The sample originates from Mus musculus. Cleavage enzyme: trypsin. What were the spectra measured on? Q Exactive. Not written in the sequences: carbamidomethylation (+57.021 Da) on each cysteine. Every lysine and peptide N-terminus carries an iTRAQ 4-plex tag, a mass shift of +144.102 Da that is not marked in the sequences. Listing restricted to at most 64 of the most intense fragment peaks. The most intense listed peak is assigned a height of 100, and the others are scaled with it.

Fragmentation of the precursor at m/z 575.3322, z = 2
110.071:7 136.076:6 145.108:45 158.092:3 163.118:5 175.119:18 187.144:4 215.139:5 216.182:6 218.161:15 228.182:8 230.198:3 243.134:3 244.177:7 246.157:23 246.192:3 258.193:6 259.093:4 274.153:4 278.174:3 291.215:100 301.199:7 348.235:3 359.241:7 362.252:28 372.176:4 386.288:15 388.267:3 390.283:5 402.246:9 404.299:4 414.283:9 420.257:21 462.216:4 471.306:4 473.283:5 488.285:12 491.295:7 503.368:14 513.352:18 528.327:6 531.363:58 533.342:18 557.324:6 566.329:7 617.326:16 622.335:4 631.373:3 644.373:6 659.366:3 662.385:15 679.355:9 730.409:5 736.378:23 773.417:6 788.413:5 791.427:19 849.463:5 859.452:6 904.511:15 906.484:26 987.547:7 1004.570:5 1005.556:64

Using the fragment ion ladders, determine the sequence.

Neutral mass 1148.650 Da (precursor m/z 575.3322, 2+).

Stepping through the y ions from the C-terminus, beginning from water plus a proton (19.018):
y1 291.215: +272.197 = K(+144.10)
y2 362.252: +71.037 = A
y3 491.295: +129.043 = E
y4 622.335: +131.040 = M
y5 679.355: +57.020 = G
y6 736.378: +57.023 = G
y7 849.463: +113.085 = L/I
y8 906.484: +57.021 = G
From the end of the y ladder to the whole peptide (MH+): 243.17 = V with the terminal +144.10

Series: b; read from: N-terminus; start: a proton (1.007):
b1 244.177: +243.170 = V with the terminal +144.10
b2 301.199: +57.022 = G
b3 414.283: +113.084 = L/I
b4 471.306: +57.023 = G
b5 528.327: +57.021 = G
b6 659.366: +131.039 = M
b7 788.413: +129.047 = E
b8 859.452: +71.039 = A
Step from the last b ion to MH+ less water: 272.19 = K(+144.10)

The spectrum matches VGLGGMEAK, whose calculated mass is 1148.647 Da. The steps do not tell L from I, so the letters chosen there are not shown by the ladders.

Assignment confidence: 99%
Peak annotations: 145.108: tag ion, 216.182: a_1, 244.177: b_1, 291.215: y_1, 301.199: b_2, 362.252: y_2, 386.288: a_3, 414.283: b_3, 471.306: b_4, 473.283: y_3-H2O, 491.295: y_3, 528.327: b_5, 566.329: precursor-H2O++, 622.335: y_4, 631.373: a_6, 659.366: b_6, 679.355: y_5, 736.378: y_6, 788.413: b_7, 849.463: y_7, 859.452: b_8, 906.484: y_8